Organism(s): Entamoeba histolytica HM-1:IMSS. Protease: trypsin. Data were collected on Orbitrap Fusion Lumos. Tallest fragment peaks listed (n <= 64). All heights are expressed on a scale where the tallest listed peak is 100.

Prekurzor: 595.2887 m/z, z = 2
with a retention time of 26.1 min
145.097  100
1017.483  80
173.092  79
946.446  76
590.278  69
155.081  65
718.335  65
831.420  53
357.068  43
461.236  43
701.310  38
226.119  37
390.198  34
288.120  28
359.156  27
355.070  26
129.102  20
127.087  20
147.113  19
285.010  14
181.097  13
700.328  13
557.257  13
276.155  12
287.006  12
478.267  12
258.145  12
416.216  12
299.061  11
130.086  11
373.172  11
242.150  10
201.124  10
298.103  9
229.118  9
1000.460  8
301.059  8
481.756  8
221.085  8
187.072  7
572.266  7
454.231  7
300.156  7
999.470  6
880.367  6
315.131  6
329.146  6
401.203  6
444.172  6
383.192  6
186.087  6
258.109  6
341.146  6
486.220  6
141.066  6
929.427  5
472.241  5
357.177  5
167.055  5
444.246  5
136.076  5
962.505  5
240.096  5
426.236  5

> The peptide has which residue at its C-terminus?
K, that is, lysine.

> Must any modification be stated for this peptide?
The answer is no.

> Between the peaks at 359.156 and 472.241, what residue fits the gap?
The difference is 113.085, which corresponds to leucine or isoleucine (L/I), residue mass 113.084.

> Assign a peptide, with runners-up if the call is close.
ATADLQEANEK, very strong, 99%

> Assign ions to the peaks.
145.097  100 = a2
1017.483  80 = y9
173.092  79 = b2
946.446  76 = y8
590.278  69 = y5
155.081  65 = b2-H2O
718.335  65 = y6
831.420  53 = y7
357.068  43 = ?
461.236  43 = y4
701.310  38 = y6-NH3
226.119  37 = b3-H2O
390.198  34 = y3
288.120  28 = internal TAD
359.156  27 = b4
355.070  26 = ?
129.102  20 = y1-H2O
127.087  20 = ?
147.113  19 = y1
285.010  14 = ?
181.097  13 = ?
700.328  13 = y6-H2O
557.257  13 = ?
276.155  12 = y2
287.006  12 = ?
478.267  12 = ?
258.145  12 = y2-H2O
416.216  12 = y7++
299.061  11 = ?
130.086  11 = y1-NH3
373.172  11 = y3-NH3
242.150  10 = internal LQ
201.124  10 = internal DL-CO
298.103  9 = ?
229.118  9 = internal DL
1000.460  8 = y9-NH3
301.059  8 = ?
481.756  8 = ?
221.085  8 = ?
187.072  7 = internal AD
572.266  7 = y5-H2O
454.231  7 = b5-H2O
300.156  7 = internal ADL
999.470  6 = y9-H2O
880.367  6 = ?
315.131  6 = internal EAN
329.146  6 = internal QEA
401.203  6 = internal TADL
444.172  6 = internal EANE
383.192  6 = ?
186.087  6 = internal AN
258.109  6 = internal QE
341.146  6 = b4-H2O
486.220  6 = internal DLQE
141.066  6 = ?
929.427  5 = y8-NH3
472.241  5 = b5
357.177  5 = internal DLQ
167.055  5 = ?
444.246  5 = a5
136.076  5 = ?
962.505  5 = ?
240.096  5 = internal QE-H2O
426.236  5 = ?

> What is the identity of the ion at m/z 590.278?
m/z 590.278, ion y5, the last 5 residues (EANEK), charge 1+.

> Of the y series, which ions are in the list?
y1, y2, y3, y4, y5, y6, y7, y8 and y9.

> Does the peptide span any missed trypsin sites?
Missed cleavages: none.

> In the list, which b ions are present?
b2, b4 and b5.